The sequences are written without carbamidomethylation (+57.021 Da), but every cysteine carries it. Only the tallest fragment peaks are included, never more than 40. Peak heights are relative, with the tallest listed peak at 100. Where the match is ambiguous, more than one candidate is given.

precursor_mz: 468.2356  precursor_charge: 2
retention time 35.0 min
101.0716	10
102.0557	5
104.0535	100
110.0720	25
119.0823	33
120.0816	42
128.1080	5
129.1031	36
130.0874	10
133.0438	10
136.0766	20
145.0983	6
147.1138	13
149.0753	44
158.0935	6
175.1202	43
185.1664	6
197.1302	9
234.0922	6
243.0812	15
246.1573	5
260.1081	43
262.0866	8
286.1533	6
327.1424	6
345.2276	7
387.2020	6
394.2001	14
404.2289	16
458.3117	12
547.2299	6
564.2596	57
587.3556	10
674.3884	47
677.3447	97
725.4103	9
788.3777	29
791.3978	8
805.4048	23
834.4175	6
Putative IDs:
* TCSELVAR | confident, 99%
Modified residues: only the fixed ones | Calculated monoisotopic mass: 934.4542 Da | Error: +2.6 ppm | Precursor neutral mass: 934.457 Da
What each peak is: 102.0557 [imm. E], 133.0438 [imm. C(cam)], 158.0935 [y1-NH3+], 175.1202 [y1+], 234.0922 [a2+], 246.1573 [y2+], 262.0866 [b2+], 345.2276 [y3+], 458.3117 [y4+], 587.3556 [y5+], 674.3884 [y6+], 834.4175 [y7+]

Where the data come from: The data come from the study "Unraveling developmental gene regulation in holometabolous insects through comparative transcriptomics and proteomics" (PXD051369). The sample was prepared from Bombyx mori. The sample: material: whole animal; time: egg, freshly laid (white); stage: egg. The sample was digested using trypsin. For these measurements the instrument was Orbitrap Exploris 480 and fragmentation was done by HCD.